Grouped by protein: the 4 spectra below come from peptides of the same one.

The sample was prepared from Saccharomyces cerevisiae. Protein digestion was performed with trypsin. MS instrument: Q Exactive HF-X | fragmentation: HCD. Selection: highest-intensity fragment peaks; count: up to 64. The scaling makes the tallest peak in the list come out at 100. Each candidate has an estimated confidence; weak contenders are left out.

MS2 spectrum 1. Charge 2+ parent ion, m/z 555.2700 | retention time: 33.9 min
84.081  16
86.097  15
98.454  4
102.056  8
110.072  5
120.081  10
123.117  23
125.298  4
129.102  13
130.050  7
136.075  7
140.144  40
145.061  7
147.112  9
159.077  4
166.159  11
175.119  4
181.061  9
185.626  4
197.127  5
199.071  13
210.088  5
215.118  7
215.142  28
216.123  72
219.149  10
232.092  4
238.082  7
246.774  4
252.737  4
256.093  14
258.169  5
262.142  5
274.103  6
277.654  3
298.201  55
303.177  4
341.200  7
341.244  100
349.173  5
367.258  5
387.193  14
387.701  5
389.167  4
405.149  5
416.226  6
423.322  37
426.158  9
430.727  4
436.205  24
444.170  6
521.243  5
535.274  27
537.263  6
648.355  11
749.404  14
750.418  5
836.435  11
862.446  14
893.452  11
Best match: (ac)-SSGSTIVSSDK (near certain)
Identified fragments:
84.081  16 [K-NH3 immonium]
86.097  15 [L/I immonium]
98.454  4 [?]
102.056  8 [a1]
110.072  5 [?]
120.081  10 [?]
123.117  23 [?]
125.298  4 [?]
129.102  13 [y1-H2O]
130.050  7 [b1]
136.075  7 [?]
140.144  40 [?]
145.061  7 [?]
147.112  9 [y1]
159.077  4 [?]
166.159  11 [?]
175.119  4 [?]
181.061  9 [?]
185.626  4 [?]
197.127  5 [?]
199.071  13 [b2-H2O]
210.088  5 [?]
215.118  7 [?]
215.142  28 [?]
216.123  72 [?]
219.149  10 [?]
232.092  4 [int(SGS)]
238.082  7 [?]
246.774  4 [?]
252.737  4 [?]
256.093  14 [b3-H2O]
258.169  5 [?]
262.142  5 [y2]
274.103  6 [b3]
277.654  3 [?]
298.201  55 [?]
303.177  4 [?]
341.200  7 [?]
341.244  100 [?]
349.173  5 [y3]
367.258  5 [?]
387.193  14 [?]
387.701  5 [?]
389.167  4 [int(VSSD)]
405.149  5 [?]
416.226  6 [?]
423.322  37 [?]
426.158  9 [?]
430.727  4 [?]
436.205  24 [y4]
444.170  6 [b5-H2O]
521.243  5 [?]
535.274  27 [y5]
537.263  6 [?]
648.355  11 [y6]
749.404  14 [y7]
750.418  5 [?]
836.435  11 [y8]
862.446  14 [?]
893.452  11 [y9]

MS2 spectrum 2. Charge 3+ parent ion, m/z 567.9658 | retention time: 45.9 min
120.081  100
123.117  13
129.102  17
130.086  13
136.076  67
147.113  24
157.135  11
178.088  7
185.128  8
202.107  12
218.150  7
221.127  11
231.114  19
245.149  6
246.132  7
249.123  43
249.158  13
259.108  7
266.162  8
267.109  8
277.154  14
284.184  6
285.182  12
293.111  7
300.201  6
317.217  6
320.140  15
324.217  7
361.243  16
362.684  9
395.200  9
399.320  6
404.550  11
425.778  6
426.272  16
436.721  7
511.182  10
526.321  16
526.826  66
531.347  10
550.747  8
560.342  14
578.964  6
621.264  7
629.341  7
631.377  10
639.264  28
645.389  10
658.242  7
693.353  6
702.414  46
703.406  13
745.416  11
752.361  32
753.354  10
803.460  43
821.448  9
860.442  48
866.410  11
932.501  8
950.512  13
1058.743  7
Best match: KHEEDIFTGNGITIK (near certain)
Identified fragments:
120.081  100 [F immonium]
123.117  13 [?]
129.102  17 [y1-H2O]
130.086  13 [y1-NH3]
136.076  67 [?]
147.113  24 [y1]
157.135  11 [?]
178.088  7 [?]
185.128  8 [?]
202.107  12 [?]
218.150  7 [?]
221.127  11 [?]
231.114  19 [?]
245.149  6 [?]
246.132  7 [?]
249.123  43 [?]
249.158  13 [?]
259.108  7 [?]
266.162  8 [b2]
267.109  8 [?]
277.154  14 [?]
284.184  6 [?]
285.182  12 [?]
293.111  7 [?]
300.201  6 [?]
317.217  6 [?]
320.140  15 [b5²⁺]
324.217  7 [?]
361.243  16 [y3]
362.684  9 [?]
395.200  9 [b3]
399.320  6 [?]
404.550  11 [?]
425.778  6 [?]
426.272  16 [?]
436.721  7 [?]
511.182  10 [?]
526.321  16 [?]
526.826  66 [?]
531.347  10 [y5]
550.747  8 [?]
560.342  14 [?]
578.964  6 [?]
621.264  7 [b5-H2O]
629.341  7 [?]
631.377  10 [?]
639.264  28 [b5]
645.389  10 [y6]
658.242  7 [?]
693.353  6 [?]
702.414  46 [y7]
703.406  13 [?]
745.416  11 [?]
752.361  32 [b6]
753.354  10 [?]
803.460  43 [y8]
821.448  9 [?]
860.442  48 [?]
866.410  11 [?]
932.501  8 [?]
950.512  13 [y9]
1058.743  7 [?]

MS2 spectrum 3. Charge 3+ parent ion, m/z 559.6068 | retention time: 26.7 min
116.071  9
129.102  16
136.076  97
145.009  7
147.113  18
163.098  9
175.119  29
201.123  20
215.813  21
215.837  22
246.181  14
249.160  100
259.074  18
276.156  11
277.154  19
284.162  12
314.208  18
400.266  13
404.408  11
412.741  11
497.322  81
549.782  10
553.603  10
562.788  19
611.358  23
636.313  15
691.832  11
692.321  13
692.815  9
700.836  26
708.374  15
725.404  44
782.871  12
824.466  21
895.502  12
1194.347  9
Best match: LYEM(ox)DNAVNNPPKR (near certain)
Identified fragments:
116.071  9 [?]
129.102  16 [?]
136.076  97 [Y immonium]
145.009  7 [?]
147.113  18 [?]
163.098  9 [?]
175.119  29 [y1]
201.123  20 [?]
215.813  21 [?]
215.837  22 [?]
246.181  14 [?]
249.160  100 [y4²⁺]
259.074  18 [?]
276.156  11 [?]
277.154  19 [b2]
284.162  12 [?]
314.208  18 [?]
400.266  13 [y3]
404.408  11 [?]
412.741  11 [y7²⁺]
497.322  81 [y4]
549.782  10 [?]
553.603  10 [precursor-H2O³⁺]
562.788  19 [y10²⁺]
611.358  23 [y5]
636.313  15 [y11²⁺]
691.832  11 [y12-H2O²⁺]
692.321  13 [y12-NH3²⁺]
692.815  9 [?]
700.836  26 [y12²⁺]
708.374  15 [y6-NH3]
725.404  44 [y6]
782.871  12 [?]
824.466  21 [y7]
895.502  12 [y8]
1194.347  9 [?]

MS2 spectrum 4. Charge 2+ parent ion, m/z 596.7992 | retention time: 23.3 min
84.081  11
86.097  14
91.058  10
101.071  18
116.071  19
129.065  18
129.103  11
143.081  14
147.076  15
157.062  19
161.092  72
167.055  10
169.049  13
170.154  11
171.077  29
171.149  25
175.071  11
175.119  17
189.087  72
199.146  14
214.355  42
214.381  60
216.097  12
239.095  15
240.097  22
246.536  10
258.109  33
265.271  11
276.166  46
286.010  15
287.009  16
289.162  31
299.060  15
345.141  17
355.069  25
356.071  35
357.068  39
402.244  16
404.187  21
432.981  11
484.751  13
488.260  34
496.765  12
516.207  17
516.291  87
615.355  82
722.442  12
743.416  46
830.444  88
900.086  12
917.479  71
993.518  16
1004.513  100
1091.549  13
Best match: TSSSSQVNLNR (near certain)
Identified fragments:
84.081  11 [?]
86.097  14 [L/I immonium]
91.058  10 [?]
101.071  18 [Q immonium]
116.071  19 [?]
129.065  18 [?]
129.103  11 [?]
143.081  14 [?]
147.076  15 [int(SS-CO)]
157.062  19 [int(SS-H2O)]
161.092  72 [a2]
167.055  10 [?]
169.049  13 [?]
170.154  11 [?]
171.077  29 [b2-H2O]
171.149  25 [?]
175.071  11 [int(SS)]
175.119  17 [y1]
189.087  72 [b2]
199.146  14 [?]
214.355  42 [?]
214.381  60 [?]
216.097  12 [int(SQ)]
239.095  15 [?]
240.097  22 [?]
246.536  10 [?]
258.109  33 [b3-H2O]
265.271  11 [?]
276.166  46 [?]
286.010  15 [?]
287.009  16 [?]
289.162  31 [y2]
299.060  15 [?]
345.141  17 [b4-H2O]
355.069  25 [?]
356.071  35 [?]
357.068  39 [?]
402.244  16 [y3]
404.187  21 [?]
432.981  11 [?]
484.751  13 [?]
488.260  34 [?]
496.765  12 [?]
516.207  17 [?]
516.291  87 [y4]
615.355  82 [y5]
722.442  12 [?]
743.416  46 [y6]
830.444  88 [y7]
900.086  12 [?]
917.479  71 [y8]
993.518  16 [?]
1004.513  100 [y9]
1091.549  13 [y10]

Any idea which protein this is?
Carnitine O-acetyltransferase YAT2 (YAT2, P40017).

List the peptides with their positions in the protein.
SSGSTIVSSDK (2-12), KHEEDIFTGNGITIK (231-245), LYEMDNAVNNPPKR (758-771), TSSSSQVNLNR (782-792).

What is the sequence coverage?
51/923 residues (6%).